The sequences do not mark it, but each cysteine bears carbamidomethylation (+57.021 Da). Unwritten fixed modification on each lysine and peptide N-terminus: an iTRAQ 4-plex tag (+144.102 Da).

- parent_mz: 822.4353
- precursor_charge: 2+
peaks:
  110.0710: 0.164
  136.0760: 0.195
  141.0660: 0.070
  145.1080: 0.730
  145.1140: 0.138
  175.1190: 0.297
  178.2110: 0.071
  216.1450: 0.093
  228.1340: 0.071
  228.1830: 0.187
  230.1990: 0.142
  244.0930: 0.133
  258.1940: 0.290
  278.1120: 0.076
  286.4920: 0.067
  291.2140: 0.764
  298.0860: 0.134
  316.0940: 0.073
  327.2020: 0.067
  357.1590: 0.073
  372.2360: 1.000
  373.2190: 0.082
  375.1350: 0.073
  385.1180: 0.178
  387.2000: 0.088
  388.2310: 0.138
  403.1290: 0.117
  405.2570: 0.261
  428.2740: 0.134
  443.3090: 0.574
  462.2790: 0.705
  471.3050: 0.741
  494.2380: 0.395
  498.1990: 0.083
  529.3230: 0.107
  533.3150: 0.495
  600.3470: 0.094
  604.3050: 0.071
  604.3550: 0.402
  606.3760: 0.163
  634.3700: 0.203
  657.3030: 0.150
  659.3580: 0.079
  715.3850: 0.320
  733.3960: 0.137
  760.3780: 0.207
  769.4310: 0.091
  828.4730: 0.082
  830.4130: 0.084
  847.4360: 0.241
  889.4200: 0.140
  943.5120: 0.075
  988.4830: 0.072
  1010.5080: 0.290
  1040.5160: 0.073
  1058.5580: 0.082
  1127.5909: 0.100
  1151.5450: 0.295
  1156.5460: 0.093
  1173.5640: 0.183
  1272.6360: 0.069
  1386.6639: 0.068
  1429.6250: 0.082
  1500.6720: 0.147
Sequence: INVYYNEAAGNK [0.99]
Modified residues: only the fixed ones | Elemental formula: C68[13C]6H114N18[15N]2O22 | Backbone bonds with an ion: 11 of 11 | Species: Mus musculus | Order not shown by the fragments: none
Annotation:
- imm(Y), 136.08
- whole tag, 145.11
- a(1), 230.20
- NE internal, 244.09
- b(1), 258.19
- YN internal, 278.11
- y(1), 291.21
- b(2), 372.24
- y(2)-NH3, 388.23
- y(2), 405.26
- a(3), 443.31
- y(3), 462.28
- b(3), 471.31
- y(4), 533.32
- y(5), 604.36
- a(4), 606.38
- b(4), 634.37
- y(6)-H2O, 715.39
- y(6), 733.40
- y(7)-NH3, 830.41
- y(7), 847.44
- y(8), 1010.51
- b(7), 1040.52
- y(9)-NH3, 1156.55
- y(9), 1173.56
- y(10), 1272.64
- y(11), 1386.66

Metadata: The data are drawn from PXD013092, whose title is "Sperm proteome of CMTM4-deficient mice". The sample was taken from Mus musculus. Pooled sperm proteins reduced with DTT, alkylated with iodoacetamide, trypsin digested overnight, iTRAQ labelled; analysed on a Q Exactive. Experimental condition: material: sperm; itraq mix: Cmtm4 knockout and wild type. The peptides result from digestion with trypsin. Data acquired on Q Exactive.